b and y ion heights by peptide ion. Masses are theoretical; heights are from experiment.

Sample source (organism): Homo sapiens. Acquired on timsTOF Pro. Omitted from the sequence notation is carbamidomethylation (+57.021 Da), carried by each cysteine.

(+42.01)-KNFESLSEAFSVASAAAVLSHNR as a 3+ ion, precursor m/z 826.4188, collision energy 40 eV
363.206 100 y6(2+)
426.221 35 y3
432.224 62 b3
434.243 72 y8(2+)
513.253 74 y4
513.278 49 y10(2+)
524.751 67 b9(2+)
561.267 31 b4
598.285 47 b10(2+)
598.331 49 y12(2+)
626.337 67 y5
641.801 78 b11(2+)
648.299 43 b5
715.381 30 y14(2+)
725.405 46 y6
726.854 78 b13(2+)
761.383 15 b6
770.370 49 b14(2+)
796.442 78 y7
805.888 40 b15(2+)
815.421 8 y16(2+)
841.407 40 b16(2+)
848.415 8 b7
858.937 40 y17(2+)
867.480 40 y8
938.517 43 y9
977.457 59 b8
1023.516 37 y20(2+)
1025.549 70 y10
1026.518 24 b20(2+)
1048.495 45 b9
1096.586 88 y11
1097.050 28 y21(2+)
1195.563 31 b10
1195.654 65 y12
1282.595 29 b11
1282.686 33 y13

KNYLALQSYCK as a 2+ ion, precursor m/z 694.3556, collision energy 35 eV
307.143 51 y2
406.208 52 b3
470.207 66 y3
557.239 92 y4
590.330 100 b5
685.297 33 y5
703.414 56 b6
798.381 85 y6
831.472 32 b7
869.419 60 y7
918.504 79 b8
982.503 40 y8
1145.566 79 y9
1241.598 71 b10
1259.609 96 y10

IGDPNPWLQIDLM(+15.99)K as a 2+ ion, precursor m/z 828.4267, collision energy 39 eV
407.232 32 y3
497.235 100 b5
522.259 100 y4
635.343 52 y5
763.402 38 y6
780.367 17 b7
876.486 83 y7
893.452 40 b8
1021.510 65 b9
1062.565 15 y8
1159.618 62 y9
1370.714 20 y11

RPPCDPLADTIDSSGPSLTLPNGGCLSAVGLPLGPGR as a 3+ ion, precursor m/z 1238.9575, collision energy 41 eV
329.193 65 y3
386.215 44 y4
499.299 47 y5
596.352 100 y6
626.271 54 b5
709.436 47 y7
766.457 37 y8
811.428 48 y17(2+)
836.408 25 b7
865.525 29 y9
918.493 28 y19(2+)
936.562 34 y10
940.446 44 b18(2+)
975.035 29 y20(2+)
990.970 8 b19(2+)
1022.472 25 b9
1023.595 15 y11
1047.512 42 b20(2+)
1067.078 39 y22(2+)
1095.589 32 y23(2+)
1123.520 16 b10
1153.060 30 b22(2+)
1182.621 24 y25(2+)
1236.604 28 b11
1240.134 62 y26(2+)
1290.097 36 b25(2+)
1346.639 33 b26(2+)
1353.731 27 y14
1390.155 57 b27(2+)
1410.752 15 y15
1425.673 8 b28(2+)
1438.663 39 b13
1475.208 46 b29(2+)
1545.300 37 y32(2+)
1560.260 18 b31(2+)
1582.717 7 b15
1621.848 7 y17
1693.840 14 b34(2+)

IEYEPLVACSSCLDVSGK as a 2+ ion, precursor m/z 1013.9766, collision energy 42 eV
243.134 100 b2
291.166 73 y3
406.197 52 b3
505.262 62 y5
535.240 30 b4
632.293 24 b5
745.377 56 b6
778.376 23 y7
844.445 22 b7
865.408 71 y8
915.482 40 b8
952.440 44 y9
1075.513 25 b9
1112.471 42 y10
1183.508 24 y11
1492.713 64 y14

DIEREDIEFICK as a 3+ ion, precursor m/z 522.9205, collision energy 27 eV
307.143 28 y2
420.228 60 y3
567.296 23 y4
605.300 100 y9(2+)
669.822 92 y10(2+)
696.339 25 y5
758.332 91 b6
809.423 33 y6
871.416 58 b7
1053.492 76 y8